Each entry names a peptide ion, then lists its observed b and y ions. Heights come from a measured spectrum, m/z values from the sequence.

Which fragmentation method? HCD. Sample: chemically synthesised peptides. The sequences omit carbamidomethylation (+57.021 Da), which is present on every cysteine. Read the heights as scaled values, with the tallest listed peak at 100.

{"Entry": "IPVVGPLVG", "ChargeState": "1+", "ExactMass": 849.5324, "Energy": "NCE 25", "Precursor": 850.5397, "peakList": [[211.144,10,"b2"],[310.213,14,"b3"],[385.245,27,"y4"],[409.281,26,"b4"],[442.266,34,"y5"],[466.302,53,"b5"],[541.334,48,"y6"],[563.355,9,"b6"],[640.403,4,"y7"],[676.439,29,"b7"],[737.456,20,"y8"],[775.508,100,"b8"]]}

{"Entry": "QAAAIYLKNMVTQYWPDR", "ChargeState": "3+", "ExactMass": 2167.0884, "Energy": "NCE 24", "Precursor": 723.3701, "peakList": [[175.119,12,"y1"],[200.103,29,"b2"],[271.140,24,"b3"],[342.177,12,"b4"],[387.199,71,"y3"],[455.261,18,"b5"],[483.227,29,"y7^2"],[573.278,76,"y4"],[716.884,6,"b13^2"],[719.351,29,"y11^2"],[736.341,71,"y5"],[775.893,24,"y12^2"],[857.424,100,"y13^2"],[864.400,35,"y6"],[913.967,59,"y14^2"],[949.485,47,"y15^2"],[965.448,94,"y7"],[985.004,59,"y16^2"],[1020.522,18,"y17^2"],[1064.516,12,"y8"],[1203.655,12,"b11"],[1309.599,12,"y10"]]}

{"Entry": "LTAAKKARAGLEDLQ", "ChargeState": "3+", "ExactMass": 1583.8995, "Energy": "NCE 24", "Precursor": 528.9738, "peakList": [[147.076,80,"y1"],[215.139,5,"b2"],[260.160,8,"y2"],[357.213,1,"b4"],[541.346,2,"b11^2"],[605.867,4,"b12^2"],[663.380,53,"b13^2"],[685.891,6,"y13^2"],[719.922,100,"b14^2"],[736.415,3,"y14^2"]]}

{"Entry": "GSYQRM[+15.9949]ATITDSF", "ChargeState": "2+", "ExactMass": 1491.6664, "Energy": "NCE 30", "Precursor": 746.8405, "peakList": [[145.061,2,"b2"],[166.086,49,"y1"],[253.118,100,"y2"],[368.145,12,"y3"],[405.682,2,"b7^2"],[456.206,23,"b8^2"],[469.193,25,"y4"],[512.748,9,"b9^2"],[563.271,17,"b10^2"],[582.277,9,"y5"],[592.284,13,"b5"],[620.785,5,"b11^2"],[664.301,6,"b12^2"],[683.325,3,"y6"],[739.319,9,"b6"],[810.356,27,"b7"],[911.404,53,"b8"],[1024.488,93,"b9"],[1057.498,6,"y9"],[1125.536,30,"b10"],[1240.563,28,"b11"],[1327.595,5,"b12"]]}

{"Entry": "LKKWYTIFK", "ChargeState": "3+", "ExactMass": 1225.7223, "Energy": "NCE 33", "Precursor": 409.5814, "peakList": [[147.113,86,"y1"],[204.136,5,"y3^2"],[242.186,9,"b2"],[294.181,100,"y2"],[370.281,4,"b3"],[407.265,24,"y3"],[493.279,14,"y7^2"],[508.313,34,"y4"],[556.361,10,"b4"],[557.326,16,"y8^2"],[671.376,22,"y5"],[820.472,12,"b6"],[857.456,39,"y6"],[985.551,8,"y7"]]}

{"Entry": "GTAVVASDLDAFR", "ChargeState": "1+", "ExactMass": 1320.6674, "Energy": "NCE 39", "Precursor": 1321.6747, "peakList": [[159.076,3,"b2"],[175.119,52,"y1"],[230.114,13,"b3"],[322.187,8,"y2"],[329.182,34,"b4"],[393.224,100,"y3"],[428.250,6,"b5"],[499.287,2,"b6"],[508.251,6,"y4"],[621.336,47,"y5"],[701.346,1,"b8"],[736.362,5,"y6"],[823.394,3,"y7"],[894.432,3,"y8"],[993.500,2,"y9"],[1163.605,1,"y11"]]}

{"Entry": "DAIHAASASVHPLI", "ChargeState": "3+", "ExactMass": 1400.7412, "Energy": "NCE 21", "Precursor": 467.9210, "peakList": [[132.102,32,"y1"],[187.071,20,"b2"],[245.186,2,"y2"],[254.629,2,"b5^2"],[290.148,10,"b6^2"],[300.155,1,"b3"],[333.203,19,"y6^2"],[333.664,13,"b7^2"],[342.239,23,"y3"],[368.721,13,"y7^2"],[369.182,10,"b8^2"],[412.237,7,"y8^2"],[412.698,5,"b9^2"],[437.214,5,"b4"],[479.298,10,"y4"],[508.251,8,"b5"],[530.762,23,"b11^2"],[551.804,9,"y11^2"],[578.366,24,"y5"],[579.289,32,"b6"],[608.346,62,"y12^2"],[635.831,100,"b13^2"],[643.864,5,"y13^2"],[665.398,76,"y6"],[736.435,20,"y7"],[737.358,7,"b8"],[823.467,13,"y8"],[824.390,3,"b9"],[965.541,4,"y10"]]}

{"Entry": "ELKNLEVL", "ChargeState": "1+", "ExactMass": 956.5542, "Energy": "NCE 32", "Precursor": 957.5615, "peakList": [[243.134,12,"b2"],[371.229,22,"b3"],[485.272,100,"b4"],[598.356,77,"b5"],[715.435,31,"y6"],[727.398,56,"b6"],[826.467,52,"b7"],[828.519,7,"y7"]]}

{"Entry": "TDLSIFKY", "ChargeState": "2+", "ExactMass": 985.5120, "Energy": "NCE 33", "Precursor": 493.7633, "peakList": [[182.081,21,"y1"],[217.082,100,"b2"],[310.176,72,"y2"],[330.166,10,"b3"],[417.198,8,"b4"],[457.245,45,"y3"],[530.282,2,"b5"],[570.329,19,"y4"],[657.361,50,"y5"],[770.445,36,"y6"],[885.472,14,"y7"]]}